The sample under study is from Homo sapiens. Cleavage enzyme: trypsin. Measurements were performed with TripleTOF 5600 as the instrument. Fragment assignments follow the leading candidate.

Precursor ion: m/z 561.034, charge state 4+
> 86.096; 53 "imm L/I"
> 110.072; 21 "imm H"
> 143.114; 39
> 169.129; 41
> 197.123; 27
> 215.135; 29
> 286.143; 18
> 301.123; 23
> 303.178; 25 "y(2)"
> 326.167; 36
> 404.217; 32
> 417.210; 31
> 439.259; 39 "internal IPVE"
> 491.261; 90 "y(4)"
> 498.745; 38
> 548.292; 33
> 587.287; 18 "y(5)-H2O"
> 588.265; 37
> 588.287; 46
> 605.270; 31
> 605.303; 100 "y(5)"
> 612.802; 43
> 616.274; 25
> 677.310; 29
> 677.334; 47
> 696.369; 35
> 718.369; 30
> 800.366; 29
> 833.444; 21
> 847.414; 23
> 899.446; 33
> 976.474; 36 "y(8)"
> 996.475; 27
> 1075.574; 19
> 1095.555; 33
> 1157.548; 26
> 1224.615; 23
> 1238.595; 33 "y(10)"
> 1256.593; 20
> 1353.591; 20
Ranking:
- GIPVELWAHYVEELNSTQR (90%)
Mods: none
Chemical formula: C101H153N27O31
Matched intensity: 31%
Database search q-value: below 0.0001
Protein: HEAT repeat-containing protein 1 (HEATR1, Q9H583)
Species: Homo sapiens
Precursor neutral mass: 2240.107 Da
Stretches of unproven order: G1-H9, Y10-V11, E12-L14, S16-T17, Q18-R19